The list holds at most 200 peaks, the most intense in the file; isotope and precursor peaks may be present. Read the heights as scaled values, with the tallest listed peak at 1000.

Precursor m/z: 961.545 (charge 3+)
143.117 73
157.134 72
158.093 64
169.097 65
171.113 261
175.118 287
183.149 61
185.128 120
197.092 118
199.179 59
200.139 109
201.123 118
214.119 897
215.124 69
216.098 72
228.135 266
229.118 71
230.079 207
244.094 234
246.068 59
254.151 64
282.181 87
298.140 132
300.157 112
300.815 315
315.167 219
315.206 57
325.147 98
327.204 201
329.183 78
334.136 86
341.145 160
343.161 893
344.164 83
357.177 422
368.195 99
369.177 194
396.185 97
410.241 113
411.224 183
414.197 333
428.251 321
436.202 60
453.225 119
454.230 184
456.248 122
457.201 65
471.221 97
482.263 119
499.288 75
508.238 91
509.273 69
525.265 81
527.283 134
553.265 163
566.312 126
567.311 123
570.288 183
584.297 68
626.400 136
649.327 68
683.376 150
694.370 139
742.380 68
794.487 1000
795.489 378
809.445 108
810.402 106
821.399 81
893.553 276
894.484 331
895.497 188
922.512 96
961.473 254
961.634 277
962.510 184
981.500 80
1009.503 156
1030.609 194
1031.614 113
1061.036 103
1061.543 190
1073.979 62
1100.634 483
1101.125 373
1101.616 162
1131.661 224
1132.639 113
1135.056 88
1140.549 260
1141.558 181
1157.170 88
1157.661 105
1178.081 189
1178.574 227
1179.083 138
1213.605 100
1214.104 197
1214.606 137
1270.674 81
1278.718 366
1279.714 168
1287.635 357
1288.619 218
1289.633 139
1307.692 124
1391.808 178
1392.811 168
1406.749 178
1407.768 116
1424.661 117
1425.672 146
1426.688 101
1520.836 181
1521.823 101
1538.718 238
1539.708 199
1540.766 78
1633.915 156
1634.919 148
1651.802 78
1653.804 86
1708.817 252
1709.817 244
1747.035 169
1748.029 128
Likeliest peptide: VNINELPENILLELFTHVPAPQLLR
Confidence: firm
Theoretical neutral mass: 2881.6066 Da | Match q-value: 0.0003 | Organism: Rattus norvegicus
Peak labels: 794.49 y7, 214.12 b2, 1100.63 y19^2, 357.18 int. INE, 795.49 y7+i, 1278.72 y11, 175.12 y1, 893.55 y8, 1131.66 y10, 327.20 b3, 1030.61 y9, 454.23 int. NELP, 570.29 b5, 1520.84 y13, 1391.81 y12, 1747.04 y15, 1392.81 y12+i, 1279.71 y11+i, 553.27 b5-NH3, 341.15 int. PEN, 1633.92 y14, 683.38 b6, 1634.92 y14+i, 626.40 y5, 1748.03 y15+i, 567.31 int. PENIL, 197.09 b2-NH3, 1031.61 y9+i, 410.24 int. APQL, 471.22 int. NINE, 1157.17 y20^2, 215.12 b2+i, 158.09 y1-NH3
Apparently also in the isolation window: LGGDLASFGELLGLNHFMDTVQLFMR (3+), giving 171.11 b2, 228.14 b3, 343.16 b4, 453.23 y3, 456.25 b5, 527.28 b6, 566.31 y4, 694.37 y5, 894.48 y7, 1140.55 y9, 1538.72 y12, 1651.80 y13, 1708.82 y14

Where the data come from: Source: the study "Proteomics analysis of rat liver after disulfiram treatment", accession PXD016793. The sample derives from Rattus norvegicus. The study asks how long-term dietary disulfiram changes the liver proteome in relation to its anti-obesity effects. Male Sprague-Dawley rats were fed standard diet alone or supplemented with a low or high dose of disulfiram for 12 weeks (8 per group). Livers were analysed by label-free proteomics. Sample conditions: strain: Sprague-Dawley; material: liver; treatment: none (standard diet alone); dose: 0 mg/kg body weight; medium: standard diet; time: 12 weeks. The peptides come from proteins digested with trypsin. Tandem mass spectra were obtained on Q Exactive by means of HCD fragmentation.